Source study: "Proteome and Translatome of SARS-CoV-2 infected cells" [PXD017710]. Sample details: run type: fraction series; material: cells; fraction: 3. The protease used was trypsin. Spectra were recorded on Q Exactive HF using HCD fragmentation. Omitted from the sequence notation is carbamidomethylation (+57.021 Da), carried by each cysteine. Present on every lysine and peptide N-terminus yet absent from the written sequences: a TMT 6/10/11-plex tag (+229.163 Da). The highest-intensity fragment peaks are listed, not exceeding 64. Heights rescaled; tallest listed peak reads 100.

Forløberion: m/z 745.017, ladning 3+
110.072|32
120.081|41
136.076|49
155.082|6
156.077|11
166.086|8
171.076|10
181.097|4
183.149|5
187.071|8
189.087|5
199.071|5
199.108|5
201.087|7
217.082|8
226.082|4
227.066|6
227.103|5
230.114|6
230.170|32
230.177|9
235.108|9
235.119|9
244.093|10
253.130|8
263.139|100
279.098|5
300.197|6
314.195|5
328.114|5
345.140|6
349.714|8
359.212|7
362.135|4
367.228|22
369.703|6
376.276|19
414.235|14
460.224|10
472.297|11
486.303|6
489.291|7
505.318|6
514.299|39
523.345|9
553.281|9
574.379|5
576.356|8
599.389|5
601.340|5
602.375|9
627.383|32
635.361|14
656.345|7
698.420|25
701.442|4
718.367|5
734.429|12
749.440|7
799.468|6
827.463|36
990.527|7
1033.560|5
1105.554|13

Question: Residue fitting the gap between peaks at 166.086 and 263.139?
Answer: The peaks are 97.053 apart, matching proline (P) with residue mass 97.053.

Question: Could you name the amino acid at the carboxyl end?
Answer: F (phenylalanine).

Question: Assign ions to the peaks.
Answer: 166.086 y1, 263.139 y2, 367.228 b1, 514.299 b2, 627.383 b3, 314.195 b3(2+), 698.420 b4, 349.714 b4(2+), 827.463 b5, 414.235 b5(2+), 990.527 b6, 1105.554 b7, 553.281 b7(2+), 486.303 a2, 599.389 a3, 799.468 a5, 171.076 int TS-H2O, 187.071 int GE, 189.087 int TS, 199.071 int DT-H2O, 199.108 int EP-CO, 201.087 int AE, 217.082 int DT, 227.103 int EP, 230.114 int TQ, 244.093 int QD, 279.098 int YD, 345.140 int TQD, 110.072 H immonium, 120.081 F immonium, 136.076 Y immonium, 230.170 cleaved tag

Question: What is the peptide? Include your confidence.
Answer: HFIAEYDTSTQDFGEPF [99%]